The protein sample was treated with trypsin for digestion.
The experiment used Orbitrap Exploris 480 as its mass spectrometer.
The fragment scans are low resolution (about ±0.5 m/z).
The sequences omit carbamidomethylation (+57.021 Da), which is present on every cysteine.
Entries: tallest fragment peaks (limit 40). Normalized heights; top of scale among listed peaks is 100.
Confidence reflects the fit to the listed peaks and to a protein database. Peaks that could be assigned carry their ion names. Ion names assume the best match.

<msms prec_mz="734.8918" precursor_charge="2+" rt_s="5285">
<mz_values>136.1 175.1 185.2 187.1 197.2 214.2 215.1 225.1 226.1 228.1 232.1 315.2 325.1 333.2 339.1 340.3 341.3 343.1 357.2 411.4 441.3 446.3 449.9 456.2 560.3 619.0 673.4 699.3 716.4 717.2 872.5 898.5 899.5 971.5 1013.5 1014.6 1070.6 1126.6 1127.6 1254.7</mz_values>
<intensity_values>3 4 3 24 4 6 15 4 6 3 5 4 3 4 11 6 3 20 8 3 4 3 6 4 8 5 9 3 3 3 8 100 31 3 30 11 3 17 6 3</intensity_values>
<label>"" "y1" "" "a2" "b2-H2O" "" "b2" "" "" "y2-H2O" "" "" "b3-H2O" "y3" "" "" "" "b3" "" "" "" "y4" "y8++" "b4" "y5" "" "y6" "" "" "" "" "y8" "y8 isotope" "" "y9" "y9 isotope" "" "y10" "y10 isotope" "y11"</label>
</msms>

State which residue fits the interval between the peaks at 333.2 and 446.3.
The match is leucine or isoleucine (L/I): gap 113.1, residue mass 113.1.

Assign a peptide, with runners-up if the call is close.
DVQIDPQINLSAR (high)

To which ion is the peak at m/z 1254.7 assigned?
It is y11 at m/z 1254.7: the last 11 residues (QIDPQINLSAR), charge 1+.